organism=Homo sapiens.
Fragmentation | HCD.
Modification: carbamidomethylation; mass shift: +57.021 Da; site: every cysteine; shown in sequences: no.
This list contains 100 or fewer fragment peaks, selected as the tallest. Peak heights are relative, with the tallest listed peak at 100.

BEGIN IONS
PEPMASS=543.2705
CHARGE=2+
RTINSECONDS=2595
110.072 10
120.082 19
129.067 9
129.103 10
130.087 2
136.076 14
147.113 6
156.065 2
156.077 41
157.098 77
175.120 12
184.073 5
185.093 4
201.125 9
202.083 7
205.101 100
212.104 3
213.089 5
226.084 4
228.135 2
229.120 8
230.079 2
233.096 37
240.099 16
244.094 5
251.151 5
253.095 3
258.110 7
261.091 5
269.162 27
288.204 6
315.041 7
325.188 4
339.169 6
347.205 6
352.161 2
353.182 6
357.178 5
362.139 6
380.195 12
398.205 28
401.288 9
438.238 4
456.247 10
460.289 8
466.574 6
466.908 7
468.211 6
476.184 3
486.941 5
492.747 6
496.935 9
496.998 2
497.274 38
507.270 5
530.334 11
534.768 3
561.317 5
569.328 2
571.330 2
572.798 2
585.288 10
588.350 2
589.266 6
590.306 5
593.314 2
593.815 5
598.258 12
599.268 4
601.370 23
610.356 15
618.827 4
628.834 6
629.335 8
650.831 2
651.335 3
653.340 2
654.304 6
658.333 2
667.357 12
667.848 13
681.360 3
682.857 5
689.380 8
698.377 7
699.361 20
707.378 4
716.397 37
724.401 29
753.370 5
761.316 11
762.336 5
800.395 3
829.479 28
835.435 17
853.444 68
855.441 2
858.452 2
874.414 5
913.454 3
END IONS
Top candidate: TMENLVELH - 99%
PTMs: none; Molecular formula: C46H76N12O16S; Error: +3.8 ppm; Cleavages seen: 8 of 8; Observed mass: 1084.526 Da
Labelled peaks: Imm-H (110.07), y1 (156.08), internal VE-CO (201.13), a2 (205.10), internal EN-H2O (226.08), internal NL (228.14), internal VE (229.12), b2 (233.10), internal EN (244.09), y2-H2O (251.15), internal ME (261.09), y2 (269.16), internal ENL-H2O (339.17), internal ENL (357.18), b3 (362.14), y3-H2O (380.20), y3 (398.21), internal ENLV (456.25), b4 (476.18), y8++ (492.75), y4 (497.27), b5 (589.27), y5 (610.36), y6-NH3 (707.38), y6 (724.40), y7-H2O (835.44), y7 (853.44)